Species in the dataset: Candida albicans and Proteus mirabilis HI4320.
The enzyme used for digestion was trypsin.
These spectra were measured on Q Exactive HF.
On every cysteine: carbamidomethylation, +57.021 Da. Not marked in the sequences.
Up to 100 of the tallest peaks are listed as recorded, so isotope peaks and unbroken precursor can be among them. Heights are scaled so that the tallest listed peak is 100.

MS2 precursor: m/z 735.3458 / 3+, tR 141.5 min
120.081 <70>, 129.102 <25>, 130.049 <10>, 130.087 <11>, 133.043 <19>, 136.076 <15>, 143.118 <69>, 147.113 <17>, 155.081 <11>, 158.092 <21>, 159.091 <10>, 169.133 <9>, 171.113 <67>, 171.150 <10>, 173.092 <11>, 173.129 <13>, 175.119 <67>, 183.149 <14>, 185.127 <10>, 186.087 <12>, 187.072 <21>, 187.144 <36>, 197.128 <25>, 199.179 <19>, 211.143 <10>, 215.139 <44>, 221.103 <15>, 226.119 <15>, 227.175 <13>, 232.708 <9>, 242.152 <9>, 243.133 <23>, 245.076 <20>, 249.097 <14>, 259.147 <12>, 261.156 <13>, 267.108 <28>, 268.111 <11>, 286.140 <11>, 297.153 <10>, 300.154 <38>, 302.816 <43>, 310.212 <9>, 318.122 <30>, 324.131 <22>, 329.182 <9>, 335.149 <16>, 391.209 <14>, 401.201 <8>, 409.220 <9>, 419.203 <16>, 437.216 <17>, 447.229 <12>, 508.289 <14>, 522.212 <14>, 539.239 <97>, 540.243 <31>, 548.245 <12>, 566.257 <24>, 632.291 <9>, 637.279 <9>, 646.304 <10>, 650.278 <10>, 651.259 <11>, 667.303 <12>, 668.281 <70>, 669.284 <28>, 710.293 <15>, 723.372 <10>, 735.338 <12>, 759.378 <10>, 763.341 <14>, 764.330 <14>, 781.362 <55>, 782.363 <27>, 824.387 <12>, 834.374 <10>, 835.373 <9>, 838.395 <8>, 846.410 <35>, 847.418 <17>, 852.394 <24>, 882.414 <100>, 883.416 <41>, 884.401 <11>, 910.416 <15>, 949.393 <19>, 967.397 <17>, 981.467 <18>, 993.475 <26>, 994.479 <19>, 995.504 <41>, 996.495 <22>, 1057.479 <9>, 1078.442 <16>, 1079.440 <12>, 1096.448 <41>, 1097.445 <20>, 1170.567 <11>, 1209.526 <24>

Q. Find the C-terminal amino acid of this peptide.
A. Arginine [R].

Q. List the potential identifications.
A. EHGIETNADELLTLEGFCR
Reliability: firm

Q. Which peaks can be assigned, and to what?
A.
mz,ion
120.08,Imm-F
133.04,Imm-C(cam)
143.12,internal GI-CO
158.09,y1-NH3+
171.11,internal GI
175.12,y1+
186.09,internal NA
187.07,internal AD
187.14,internal LT-CO
197.13,internal LT-H2O
199.18,internal LL-CO
215.14,internal LT
227.18,internal LL
243.13,internal IE
245.08,internal DE
249.10,b2-H2O+
267.11,b2+
268.11,b2+ isotope
300.15,internal GIE
318.12,y2-NH3+
324.13,b3+
335.15,y2+
401.20,internal GIET
409.22,a4+
419.20,b4-H2O+
437.22,b4+
522.21,y4-NH3+
539.24,y4+
540.24,y4+ isotope
548.25,b5-H2O+
566.26,b5+
650.28,y5-H2O+
651.26,y5-NH3+
667.30,b6+
668.28,y5+
669.28,y5+ isotope
763.34,b7-H2O+
764.33,b7-NH3+
781.36,b7+
782.36,b7+ isotope
824.39,b15-H2O++
834.37,b8-H2O+
835.37,b8-H2O+ isotope
852.39,b8+
882.41,y7+
883.42,y7+ isotope
884.40,y15++
949.39,b9-H2O+
967.40,b9+
995.50,y8+
1078.44,b10-H2O+
1079.44,b10-H2O+ isotope
1096.45,b10+
1097.45,b10+ isotope
1209.53,b11+

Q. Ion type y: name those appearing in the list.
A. y1, y2, y4, y5, y7, y8 and y15.

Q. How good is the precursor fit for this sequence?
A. The theoretical value, m/z 735.3478, yields a relative error of -2.7 ppm.

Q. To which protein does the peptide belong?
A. Exoribonuclease 2 (rnb, B4EW02, Proteus mirabilis), residues 437 to 455.